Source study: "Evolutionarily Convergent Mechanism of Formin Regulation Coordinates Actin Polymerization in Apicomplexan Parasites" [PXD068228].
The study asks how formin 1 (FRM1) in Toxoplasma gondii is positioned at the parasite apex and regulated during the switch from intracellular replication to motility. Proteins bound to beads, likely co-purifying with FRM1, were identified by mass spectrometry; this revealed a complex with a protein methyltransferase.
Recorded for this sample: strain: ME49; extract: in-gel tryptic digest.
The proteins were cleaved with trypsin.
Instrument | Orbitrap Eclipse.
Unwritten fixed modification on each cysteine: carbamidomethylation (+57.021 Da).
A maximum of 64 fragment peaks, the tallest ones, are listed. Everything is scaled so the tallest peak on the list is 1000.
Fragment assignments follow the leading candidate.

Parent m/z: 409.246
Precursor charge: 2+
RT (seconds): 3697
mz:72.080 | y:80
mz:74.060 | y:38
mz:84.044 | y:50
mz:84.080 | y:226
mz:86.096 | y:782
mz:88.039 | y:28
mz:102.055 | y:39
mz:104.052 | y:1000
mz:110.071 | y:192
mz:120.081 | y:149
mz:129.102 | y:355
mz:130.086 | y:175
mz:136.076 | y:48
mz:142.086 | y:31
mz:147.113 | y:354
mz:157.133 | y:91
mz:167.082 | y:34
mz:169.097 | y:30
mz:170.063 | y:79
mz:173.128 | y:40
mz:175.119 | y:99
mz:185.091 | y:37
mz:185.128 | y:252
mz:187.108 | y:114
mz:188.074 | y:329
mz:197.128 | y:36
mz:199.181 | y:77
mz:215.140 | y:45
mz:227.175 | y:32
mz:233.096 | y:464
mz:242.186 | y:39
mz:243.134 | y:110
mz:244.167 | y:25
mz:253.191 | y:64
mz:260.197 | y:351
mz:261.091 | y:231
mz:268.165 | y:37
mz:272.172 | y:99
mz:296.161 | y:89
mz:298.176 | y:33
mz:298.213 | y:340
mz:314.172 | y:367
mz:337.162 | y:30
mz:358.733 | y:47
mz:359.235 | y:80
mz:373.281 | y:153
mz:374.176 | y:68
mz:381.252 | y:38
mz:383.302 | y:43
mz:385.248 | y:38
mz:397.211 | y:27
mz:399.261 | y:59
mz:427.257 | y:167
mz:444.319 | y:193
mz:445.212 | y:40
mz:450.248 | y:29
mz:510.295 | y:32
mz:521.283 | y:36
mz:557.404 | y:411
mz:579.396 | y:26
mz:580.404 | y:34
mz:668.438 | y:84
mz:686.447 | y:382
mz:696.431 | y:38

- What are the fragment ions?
  m/z 84.044: immonium E-H2O
m/z 84.080: immonium K-NH3
m/z 86.096: immonium L/I
m/z 102.055: immonium E
m/z 104.052: immonium M
m/z 129.102: y1-H2O+
m/z 130.086: y1-NH3+
m/z 147.113: y1+
m/z 157.133: int. LA-CO
m/z 185.128: int. LA
m/z 199.181: int. LI-CO
m/z 215.140: int. EL-CO
m/z 227.175: int. LI
m/z 233.096: a2+
m/z 242.186: y2-H2O+
m/z 243.134: int. EL
m/z 260.197: y2+
m/z 261.091: b2+
m/z 296.161: int. ELA-H2O
m/z 298.213: int. LAL
m/z 314.172: int. ELA
m/z 373.281: y3+
m/z 374.176: b3+
m/z 427.257: int. ELAL
m/z 444.319: y4+
m/z 445.212: b4+
m/z 557.404: y5+
m/z 668.438: y6-H2O+
m/z 686.447: y6+

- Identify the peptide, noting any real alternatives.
  1. MELALIK | 99%

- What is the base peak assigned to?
  The ion immonium M accounts for m/z 104.052: the immonium ion of methionine.